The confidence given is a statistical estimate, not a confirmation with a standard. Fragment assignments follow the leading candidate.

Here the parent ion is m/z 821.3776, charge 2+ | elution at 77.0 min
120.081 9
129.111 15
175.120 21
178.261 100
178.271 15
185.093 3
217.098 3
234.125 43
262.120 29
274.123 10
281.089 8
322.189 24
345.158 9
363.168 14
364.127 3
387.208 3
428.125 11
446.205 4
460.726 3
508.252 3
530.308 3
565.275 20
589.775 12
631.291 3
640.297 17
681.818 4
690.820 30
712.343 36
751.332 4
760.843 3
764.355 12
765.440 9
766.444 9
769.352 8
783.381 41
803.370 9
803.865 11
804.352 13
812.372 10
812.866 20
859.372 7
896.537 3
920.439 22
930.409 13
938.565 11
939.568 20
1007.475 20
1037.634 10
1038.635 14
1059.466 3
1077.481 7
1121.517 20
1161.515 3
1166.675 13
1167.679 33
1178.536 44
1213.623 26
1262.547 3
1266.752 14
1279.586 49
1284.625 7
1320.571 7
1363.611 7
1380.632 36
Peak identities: 175.120 (y1) | 322.189 (y2) | 508.252 (y4) | 565.275 (y5) | 712.343 (y6) | 783.381 (y7) | 920.439 (y8) | 460.726 (y8²⁺) | 1007.475 (y9) | 1121.517 (y10) | 1178.536 (y11) | 589.775 (y11²⁺) | 1279.586 (y12) | 640.297 (y12²⁺) | 1380.632 (y13) | 690.820 (y13²⁺) | 764.355 (y14²⁺) | 262.120 (b2) | 363.168 (b3) | 859.372 (b8) | 930.409 (b9) | 1077.481 (b10) | 1320.571 (b13) | 1161.515 (y11-NH3) | 631.291 (y12-H2O²⁺) | 1363.611 (y13-NH3) | 681.818 (y13-H2O²⁺) | 345.158 (b3-H2O) | 446.205 (b4-H2O) | 1059.466 (b10-H2O) | 234.125 (a2) | 812.372 (prec-H2O²⁺) | 812.866 (prec-NH3²⁺) | 120.081 (imm. F)
Putative peptide: NFTTGNSHAFGGEFR
Conf.: confident, 99%
Modifications: none; Formula: C72H100N22O23; Theoretical neutral mass: 1640.7332 Da; Mass error: +4.6 ppm; Bonds covered: 13 of 14; Organism: Rhizobium etli; Order not shown by the fragments: G12-E13

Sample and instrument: Derived from Rhizobium etli CFN 42. The sample: strain: CFN42; material: bacteroids from root nodules; setting: symbiosis with Phaseolus vulgaris; time: 18 days post-inoculation. Protease for the digest: trypsin. Acquisition details: instrument LTQ, fragmentation HCD.